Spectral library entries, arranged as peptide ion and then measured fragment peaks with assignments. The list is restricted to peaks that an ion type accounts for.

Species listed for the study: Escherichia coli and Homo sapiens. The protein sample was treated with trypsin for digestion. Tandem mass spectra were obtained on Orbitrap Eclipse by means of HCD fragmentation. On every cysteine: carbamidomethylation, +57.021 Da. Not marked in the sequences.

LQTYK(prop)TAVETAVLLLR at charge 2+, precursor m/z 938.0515
136.08[24] = imm. Y / 175.12[38] = y1 / 242.15[50] = b2 /
288.20[27] = y2 / 325.19[18] = b3-H2O / 343.20[22] = b3 /
449.24[20] = internal-TYK(prop) / 785.52[23] = y7 / 914.57[45] = y8 /
1013.64[36] = y9 / 1084.67[56] = y10 / 1185.72[100] = y11 /
1244.64[13] = b11-H2O / 1369.84[51] = y12 / 1532.90[19] = y13 /
1633.95[23] = y14 / 1634.95[33] = y14 M+1
Confidence: 90%